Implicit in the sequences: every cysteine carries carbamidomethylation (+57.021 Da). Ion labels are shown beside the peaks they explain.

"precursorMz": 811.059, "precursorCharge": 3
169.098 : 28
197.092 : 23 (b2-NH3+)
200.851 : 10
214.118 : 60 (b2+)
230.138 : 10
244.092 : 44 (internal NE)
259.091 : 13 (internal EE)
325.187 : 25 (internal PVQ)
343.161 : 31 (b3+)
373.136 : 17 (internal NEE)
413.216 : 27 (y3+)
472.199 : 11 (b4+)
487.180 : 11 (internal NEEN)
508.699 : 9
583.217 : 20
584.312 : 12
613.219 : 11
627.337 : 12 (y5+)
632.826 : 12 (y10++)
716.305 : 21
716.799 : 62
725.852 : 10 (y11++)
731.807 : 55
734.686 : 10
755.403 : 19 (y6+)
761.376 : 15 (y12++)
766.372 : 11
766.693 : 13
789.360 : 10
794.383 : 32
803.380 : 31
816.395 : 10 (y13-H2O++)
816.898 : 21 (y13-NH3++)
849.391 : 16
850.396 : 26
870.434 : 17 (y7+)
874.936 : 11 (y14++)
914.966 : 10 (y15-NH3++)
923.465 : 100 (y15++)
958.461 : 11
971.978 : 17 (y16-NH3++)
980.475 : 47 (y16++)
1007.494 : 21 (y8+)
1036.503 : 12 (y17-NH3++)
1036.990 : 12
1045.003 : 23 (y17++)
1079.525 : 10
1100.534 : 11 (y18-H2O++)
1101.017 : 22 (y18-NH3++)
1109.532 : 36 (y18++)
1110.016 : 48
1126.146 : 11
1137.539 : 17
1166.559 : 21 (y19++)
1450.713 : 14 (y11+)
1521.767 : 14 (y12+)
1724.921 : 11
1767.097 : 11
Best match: VNEENPVQAWKEHDQTLHEK - 99%
Modified residues: none | Calculated monoisotopic mass: 2430.1564 Da | Cleavages seen: 14 of 19 | Source protein: Aminopeptidase (BATR1942_04990, A0ABM5LW09) | Organism: Bacillus atrophaeus | Order not shown by the fragments: V7-Q8, K11-E12, T16-L17, H18-K20

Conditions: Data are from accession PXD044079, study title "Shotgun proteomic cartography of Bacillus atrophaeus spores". The specimen is from Bacillus atrophaeus ATCC 9372. Conditions of this sample: strain: ATCC 9372; material: spores; extract: SDS-PAGE single band, trypsin digest. The digesting enzyme was trypsin. Measurements were performed with Q Exactive HF as the instrument.